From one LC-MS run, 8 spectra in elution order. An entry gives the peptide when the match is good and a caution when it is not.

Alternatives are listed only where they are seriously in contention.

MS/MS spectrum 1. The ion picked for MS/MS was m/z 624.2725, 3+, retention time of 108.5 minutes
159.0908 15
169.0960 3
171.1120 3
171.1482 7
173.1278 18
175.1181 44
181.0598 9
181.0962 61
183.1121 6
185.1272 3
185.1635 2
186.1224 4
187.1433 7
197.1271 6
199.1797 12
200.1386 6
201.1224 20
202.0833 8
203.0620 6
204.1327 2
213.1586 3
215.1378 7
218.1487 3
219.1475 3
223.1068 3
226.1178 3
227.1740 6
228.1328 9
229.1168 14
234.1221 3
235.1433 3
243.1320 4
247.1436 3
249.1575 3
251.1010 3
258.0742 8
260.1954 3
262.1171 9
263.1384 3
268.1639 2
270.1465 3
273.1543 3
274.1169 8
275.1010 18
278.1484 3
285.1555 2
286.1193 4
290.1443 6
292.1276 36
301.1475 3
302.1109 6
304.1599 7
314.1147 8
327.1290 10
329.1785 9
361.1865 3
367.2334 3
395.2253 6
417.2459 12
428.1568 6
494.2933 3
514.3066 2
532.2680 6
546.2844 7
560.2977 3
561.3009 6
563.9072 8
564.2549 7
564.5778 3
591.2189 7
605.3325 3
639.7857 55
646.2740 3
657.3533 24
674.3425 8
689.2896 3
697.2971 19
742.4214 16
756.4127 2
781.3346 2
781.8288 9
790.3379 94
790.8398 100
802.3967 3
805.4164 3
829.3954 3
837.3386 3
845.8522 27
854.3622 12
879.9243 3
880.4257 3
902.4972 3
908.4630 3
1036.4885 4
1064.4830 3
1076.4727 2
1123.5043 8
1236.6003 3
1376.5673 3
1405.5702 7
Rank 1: YQWDSGYFQQEIER with a sodium ion in place of a proton (+21.982 Da) (unlocalised)
Confidence: 90%
Assigned peaks: 159.09: immonium W, 175.12: y1, 274.12: b2-H2O, 275.10: b2-NH3, 292.13: b2, 304.16: y2, 417.25: y3, 546.28: y4, 674.34: y5, 697.30: y11^2, 781.33: y12-H2O^2, 781.83: y12-NH3^2, 790.34: y12^2, 790.84: y12^2 iso1, 802.40: y6, 845.85: y13-NH3^2, 854.36: y13^2, 1376.57: y11-NH3

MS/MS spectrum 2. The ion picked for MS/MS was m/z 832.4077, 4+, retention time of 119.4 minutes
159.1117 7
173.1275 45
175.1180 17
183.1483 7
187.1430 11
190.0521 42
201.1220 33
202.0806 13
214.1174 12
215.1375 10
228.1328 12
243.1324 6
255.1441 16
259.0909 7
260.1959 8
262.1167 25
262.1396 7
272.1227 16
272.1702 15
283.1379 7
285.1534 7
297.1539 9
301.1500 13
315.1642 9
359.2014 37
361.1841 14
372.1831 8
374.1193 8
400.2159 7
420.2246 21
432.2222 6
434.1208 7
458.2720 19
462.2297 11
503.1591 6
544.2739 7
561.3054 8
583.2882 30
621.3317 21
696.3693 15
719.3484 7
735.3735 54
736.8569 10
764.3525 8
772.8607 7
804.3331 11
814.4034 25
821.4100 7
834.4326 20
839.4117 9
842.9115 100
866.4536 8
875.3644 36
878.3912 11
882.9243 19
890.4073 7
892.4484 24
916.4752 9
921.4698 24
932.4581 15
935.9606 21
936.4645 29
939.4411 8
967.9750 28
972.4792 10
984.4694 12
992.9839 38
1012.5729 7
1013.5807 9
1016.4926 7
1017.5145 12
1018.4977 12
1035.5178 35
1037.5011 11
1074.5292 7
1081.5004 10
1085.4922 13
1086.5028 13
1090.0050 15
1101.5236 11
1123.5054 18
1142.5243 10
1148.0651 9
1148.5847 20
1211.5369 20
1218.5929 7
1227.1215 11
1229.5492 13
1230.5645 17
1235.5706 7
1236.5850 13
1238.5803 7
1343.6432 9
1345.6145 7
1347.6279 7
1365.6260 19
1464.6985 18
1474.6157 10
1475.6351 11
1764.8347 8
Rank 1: AAEYMTHAPLGSLNSVGGVATEINSVNYVSPR with a sodium ion in place of a proton (+21.982 Da); the site is not settled
Confidence: 90%
Assigned peaks: 173.13: internal-SL-CO, 175.12: y1, 201.12: internal-SL, 202.08: internal-NS, 214.12: internal-VN, 228.13: internal-LN, 255.14: y2-NH3, 272.12: b3, 272.17: y2, 283.14: internal-NSV-H2O, 285.15: internal-GGVA, 297.15: internal-SLN-H2O, 301.15: internal-NSV, 315.16: internal-SLN, 359.20: y3, 372.18: internal-GSLN, 458.27: y4, 621.33: y5, 735.37: y6, 804.33: b7, 814.40: y15^2, 834.43: y7, 842.91: y16^2, 875.36: b8, 892.45: y17^2, 921.47: y8, 935.96: y18^2, 936.46: y18^2 iso1, 984.47: y19-NH3^2, 992.98: y19^2, 1017.51: y9-H2O, 1018.50: y9-NH3, 1035.52: y9, 1081.50: b22-NH3^2, 1085.49: b10, 1086.50: b10 iso1, 1090.01: b22^2, 1142.52: b11, 1148.58: y10, 1211.54: b12-H2O, 1229.55: b12, 1238.58: b25-NH3^2

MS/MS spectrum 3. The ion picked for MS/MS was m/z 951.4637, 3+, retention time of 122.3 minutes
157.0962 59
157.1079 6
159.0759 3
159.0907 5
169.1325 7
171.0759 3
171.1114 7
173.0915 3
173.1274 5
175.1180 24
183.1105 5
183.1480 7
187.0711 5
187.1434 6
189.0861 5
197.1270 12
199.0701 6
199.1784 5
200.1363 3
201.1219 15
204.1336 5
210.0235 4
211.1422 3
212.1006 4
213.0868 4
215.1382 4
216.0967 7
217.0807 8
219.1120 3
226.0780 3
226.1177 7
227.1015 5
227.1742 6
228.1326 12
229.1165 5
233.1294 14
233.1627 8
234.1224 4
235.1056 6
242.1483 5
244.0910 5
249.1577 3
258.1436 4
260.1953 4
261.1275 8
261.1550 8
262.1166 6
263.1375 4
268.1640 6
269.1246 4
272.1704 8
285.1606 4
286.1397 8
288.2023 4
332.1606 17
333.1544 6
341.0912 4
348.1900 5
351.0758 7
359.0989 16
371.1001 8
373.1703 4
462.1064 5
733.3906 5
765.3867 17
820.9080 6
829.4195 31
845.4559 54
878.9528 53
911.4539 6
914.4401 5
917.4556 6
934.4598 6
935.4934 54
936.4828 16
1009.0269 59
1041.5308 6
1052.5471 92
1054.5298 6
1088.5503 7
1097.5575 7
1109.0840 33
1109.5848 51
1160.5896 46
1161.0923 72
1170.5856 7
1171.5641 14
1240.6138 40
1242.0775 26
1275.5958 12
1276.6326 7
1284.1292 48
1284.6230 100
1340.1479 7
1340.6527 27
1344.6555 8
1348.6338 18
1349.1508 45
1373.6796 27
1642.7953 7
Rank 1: VESC(cam)C(cam)LSFIVQRPTSNEPGFQLQR
Confidence: 99%
Assigned peaks: 157.11: y1-H2O, 175.12: y1, 201.12: a2, 229.12: b2, 286.14: internal-PTS, 333.15: internal-GFQ, 348.19: internal-LSF, 765.39: y13^2, 820.91: y14-NH3^2, 829.42: y14^2, 845.46: y7, 878.95: y15^2, 935.49: y16^2, 1009.03: y17^2, 1052.55: y18^2, 1088.55: y9, 1109.08: y19^2, 1109.58: y19^2 iso1, 1275.60: b22^2, 1373.68: y12

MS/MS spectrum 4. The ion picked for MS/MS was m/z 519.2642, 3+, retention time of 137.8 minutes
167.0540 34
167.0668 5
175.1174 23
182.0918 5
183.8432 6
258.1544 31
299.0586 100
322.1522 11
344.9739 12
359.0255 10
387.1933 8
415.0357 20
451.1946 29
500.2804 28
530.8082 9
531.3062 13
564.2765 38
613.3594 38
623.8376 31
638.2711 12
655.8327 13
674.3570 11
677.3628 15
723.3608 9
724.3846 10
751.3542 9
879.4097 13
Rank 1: GSTGEALLQLLEM(ox)R and a sodium ion in place of a proton (+21.982 Da), position not fixed by the fragments
Confidence: 90%
Assigned peaks: 175.12: y1, 258.15: y2-CH4SO, 322.15: y2, 387.19: y3-CH4SO, 451.19: y3, 500.28: y4-CH4SO, 564.28: y4, 613.36: y5-CH4SO, 623.84: y11-CH4SO^2, 638.27: b7, 655.83: y11^2, 677.36: y5, 723.36: a8, 751.35: b8, 879.41: b9

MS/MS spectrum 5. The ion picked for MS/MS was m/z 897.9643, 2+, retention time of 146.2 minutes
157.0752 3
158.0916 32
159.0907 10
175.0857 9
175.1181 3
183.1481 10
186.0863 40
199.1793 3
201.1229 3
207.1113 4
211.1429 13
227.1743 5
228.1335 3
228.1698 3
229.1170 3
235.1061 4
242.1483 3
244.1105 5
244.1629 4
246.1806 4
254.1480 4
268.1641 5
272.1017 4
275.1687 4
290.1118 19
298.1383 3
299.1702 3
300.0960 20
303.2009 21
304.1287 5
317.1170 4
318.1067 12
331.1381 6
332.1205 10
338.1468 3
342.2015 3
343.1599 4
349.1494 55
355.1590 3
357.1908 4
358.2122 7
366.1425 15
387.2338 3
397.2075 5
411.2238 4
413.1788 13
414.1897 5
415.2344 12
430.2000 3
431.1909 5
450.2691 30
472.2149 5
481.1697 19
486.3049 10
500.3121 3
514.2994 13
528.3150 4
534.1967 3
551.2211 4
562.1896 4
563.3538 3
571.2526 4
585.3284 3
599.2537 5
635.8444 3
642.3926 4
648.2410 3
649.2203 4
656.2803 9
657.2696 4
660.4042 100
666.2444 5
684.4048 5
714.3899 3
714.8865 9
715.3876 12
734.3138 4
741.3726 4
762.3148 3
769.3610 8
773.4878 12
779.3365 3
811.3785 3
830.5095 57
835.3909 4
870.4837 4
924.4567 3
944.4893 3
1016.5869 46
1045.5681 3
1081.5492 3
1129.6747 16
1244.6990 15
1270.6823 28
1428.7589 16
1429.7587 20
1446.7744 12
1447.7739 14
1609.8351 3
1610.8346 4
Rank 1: NAYW(ox)DLWGLPLFGVK
Confidence: 90%
Assigned peaks: 158.09: a2, 159.09: immonium W, 183.15: internal-LP-CO, 186.09: b2, 201.12: internal-DL-CO, 207.11: internal-AY-CO, 211.14: internal-LP, 228.17: y2-H2O, 229.12: internal-DL, 235.11: internal-AY, 246.18: y2, 268.16: internal-GLP, 290.11: internal-W(ox)D-CO, 303.20: y3, 318.11: internal-W(ox)D, 331.14: b3-H2O, 332.12: b3-NH3, 338.15: internal-YW(ox)-CO, 349.15: b3, 357.19: internal-LWG, 358.21: internal-PLF, 366.14: internal-YW(ox), 415.23: internal-PLFG, 431.19: internal-W(ox)DL, 450.27: y4, 472.21: internal-DLWG, 481.17: internal-YW(ox)D, 514.30: internal-PLFGV, 534.20: b4-NH3, 551.22: b4, 563.35: y5, 648.24: b5-H2O, 649.22: b5-NH3, 660.40: y6, 666.24: b5, 714.89: y12-H2O^2, 715.39: y12-H2O^2 iso1, 773.49: y7, 779.34: b6, 830.51: y8, 1016.59: y9, 1129.67: y10, 1244.70: y11, 1428.76: y12-H2O, 1429.76: y12-NH3, 1446.77: y12, 1447.77: y12 iso1, 1609.84: y13, 1610.83: y13 iso1

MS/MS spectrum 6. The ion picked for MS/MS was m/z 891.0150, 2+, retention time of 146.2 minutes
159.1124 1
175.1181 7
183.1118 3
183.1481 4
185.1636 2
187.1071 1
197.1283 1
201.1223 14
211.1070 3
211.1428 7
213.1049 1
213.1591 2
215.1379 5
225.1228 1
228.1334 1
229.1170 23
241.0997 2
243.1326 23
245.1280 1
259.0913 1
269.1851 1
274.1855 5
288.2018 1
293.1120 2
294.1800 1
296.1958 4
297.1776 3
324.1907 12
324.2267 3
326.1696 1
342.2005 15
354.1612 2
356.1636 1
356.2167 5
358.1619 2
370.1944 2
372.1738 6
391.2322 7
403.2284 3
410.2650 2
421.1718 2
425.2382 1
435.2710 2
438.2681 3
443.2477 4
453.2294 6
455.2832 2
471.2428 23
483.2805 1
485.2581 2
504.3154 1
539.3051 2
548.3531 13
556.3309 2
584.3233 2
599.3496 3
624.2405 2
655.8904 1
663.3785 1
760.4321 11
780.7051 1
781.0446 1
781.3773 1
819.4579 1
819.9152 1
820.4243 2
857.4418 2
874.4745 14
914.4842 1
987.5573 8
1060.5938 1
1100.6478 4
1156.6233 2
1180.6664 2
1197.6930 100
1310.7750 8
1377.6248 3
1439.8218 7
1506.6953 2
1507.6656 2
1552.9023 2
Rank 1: EVIELPLINPD(me)LFVR
Confidence: 40%
Not ruled out: EVIELPLINPDLFVR(me) [10%]
Assigned peaks for the leading candidate: 175.12: y1, 183.15: internal-LP-CO, 185.16: internal-VI-CO, 201.12: a2, 211.11: b2-H2O, 211.14: internal-LP, 213.16: internal-VI, 215.14: internal-IE-CO, 225.12: internal-IE-H2O, 228.13: internal-IN, 229.12: b2, 243.13: internal-IE, 274.19: y2, 324.19: b3-H2O, 324.23: internal-LPL, 342.20: b3, 356.22: internal-IEL, 438.27: internal-PLIN, 443.25: a4, 453.23: b4-H2O, 455.28: internal-VIEL, 471.24: b4, 556.33: a5, 584.32: b5, 599.35: y10^2, 655.89: y11^2, 663.38: y5, 760.43: y6, 857.44: y7-NH3, 874.47: y7, 987.56: y8, 1100.65: y9, 1180.67: y10-NH3, 1197.69: y10, 1310.78: y11, 1439.82: y12, 1552.90: y13

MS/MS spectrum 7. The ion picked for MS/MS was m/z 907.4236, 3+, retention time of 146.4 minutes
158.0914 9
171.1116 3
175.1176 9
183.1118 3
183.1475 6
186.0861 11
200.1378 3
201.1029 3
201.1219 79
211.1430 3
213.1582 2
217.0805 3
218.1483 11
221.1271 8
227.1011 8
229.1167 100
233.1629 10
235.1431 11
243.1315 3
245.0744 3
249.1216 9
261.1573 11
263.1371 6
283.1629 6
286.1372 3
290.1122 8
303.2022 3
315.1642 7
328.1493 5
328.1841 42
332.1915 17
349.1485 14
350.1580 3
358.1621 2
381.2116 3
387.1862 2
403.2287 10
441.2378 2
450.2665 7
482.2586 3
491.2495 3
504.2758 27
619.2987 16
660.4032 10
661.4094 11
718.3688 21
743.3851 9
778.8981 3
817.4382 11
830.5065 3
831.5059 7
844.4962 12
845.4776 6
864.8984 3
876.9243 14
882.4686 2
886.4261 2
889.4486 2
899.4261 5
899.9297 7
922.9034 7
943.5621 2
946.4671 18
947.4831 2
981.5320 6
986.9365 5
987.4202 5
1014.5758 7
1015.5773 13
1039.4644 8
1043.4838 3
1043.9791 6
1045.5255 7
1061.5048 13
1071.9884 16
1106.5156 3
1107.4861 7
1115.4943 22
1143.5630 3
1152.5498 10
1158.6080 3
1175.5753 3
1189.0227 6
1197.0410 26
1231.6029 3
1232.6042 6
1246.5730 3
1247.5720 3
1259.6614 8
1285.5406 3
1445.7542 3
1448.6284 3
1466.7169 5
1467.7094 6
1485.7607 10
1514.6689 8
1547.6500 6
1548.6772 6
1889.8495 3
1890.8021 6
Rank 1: DLVYSGLEDTM(ox)CKGMQETVETARK
Confidence: 70%
Not ruled out: DLVYSGLEDTMCKGM(ox)QETVETARK [15%]
Assigned peaks for the leading candidate: 201.12: a2, 229.12: b2, 328.18: b3, 387.19: internal-SGLE, 491.25: b4, 864.90: y15^2, 986.94: y17^2, 1043.48: y18^2, 1043.98: y18^2 iso1, 1071.99: y19^2, 1106.52: y20-H2O^2, 1115.49: y20^2, 1175.58: y10-NH3, 1197.04: y21^2, 1231.60: y11-H2O, 1232.60: y11-NH3, 1246.57: y22^2

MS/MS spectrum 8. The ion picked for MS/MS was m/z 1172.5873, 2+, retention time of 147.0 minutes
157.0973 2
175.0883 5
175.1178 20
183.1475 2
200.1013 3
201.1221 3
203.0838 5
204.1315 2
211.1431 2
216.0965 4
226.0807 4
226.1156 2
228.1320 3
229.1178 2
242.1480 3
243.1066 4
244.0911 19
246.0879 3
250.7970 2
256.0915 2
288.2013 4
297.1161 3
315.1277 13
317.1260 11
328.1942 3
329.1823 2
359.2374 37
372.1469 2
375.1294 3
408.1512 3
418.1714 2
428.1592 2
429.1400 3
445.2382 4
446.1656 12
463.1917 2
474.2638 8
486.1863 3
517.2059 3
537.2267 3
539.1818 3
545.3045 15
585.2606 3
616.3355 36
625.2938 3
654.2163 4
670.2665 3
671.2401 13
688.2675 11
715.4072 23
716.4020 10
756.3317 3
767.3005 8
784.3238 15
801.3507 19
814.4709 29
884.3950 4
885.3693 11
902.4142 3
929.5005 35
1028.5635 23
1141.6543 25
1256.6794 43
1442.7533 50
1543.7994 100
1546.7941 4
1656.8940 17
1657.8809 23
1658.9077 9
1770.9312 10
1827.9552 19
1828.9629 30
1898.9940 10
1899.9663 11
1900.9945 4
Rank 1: not identified

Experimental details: The digestion used trypsin. The instrument was Q Exactive.